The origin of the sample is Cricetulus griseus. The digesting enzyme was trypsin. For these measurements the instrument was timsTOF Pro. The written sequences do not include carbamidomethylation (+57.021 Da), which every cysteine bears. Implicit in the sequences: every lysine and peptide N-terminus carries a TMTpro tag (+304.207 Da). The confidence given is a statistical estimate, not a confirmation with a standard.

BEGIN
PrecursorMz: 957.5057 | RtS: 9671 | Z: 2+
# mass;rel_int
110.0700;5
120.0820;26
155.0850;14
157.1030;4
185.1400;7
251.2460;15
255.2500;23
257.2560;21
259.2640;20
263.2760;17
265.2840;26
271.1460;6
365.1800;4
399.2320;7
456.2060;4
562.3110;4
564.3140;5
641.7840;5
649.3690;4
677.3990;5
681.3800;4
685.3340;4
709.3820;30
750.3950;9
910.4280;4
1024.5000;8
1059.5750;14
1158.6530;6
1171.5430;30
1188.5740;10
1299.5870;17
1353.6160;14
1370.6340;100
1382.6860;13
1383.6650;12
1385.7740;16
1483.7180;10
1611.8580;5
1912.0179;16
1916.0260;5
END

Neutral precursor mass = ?
First m/z − 1.00728, then × 2: 1912.997 Da.

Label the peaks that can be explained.
562.3110 b2 | 750.3950 b4 | 910.4280 b5 | 1171.5430 b7 | 1299.5870 b8 | 1370.6340 b9 | 1483.7180 b10 | 1353.6160 b9-NH3 | 120.0820 imm(F)

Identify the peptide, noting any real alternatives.
EQSTCNFQAIVISL (99%)

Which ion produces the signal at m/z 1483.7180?
mz=1483.7180; ion=b10; description=the first 10 residues (EQSTCNFQAI), charge 1+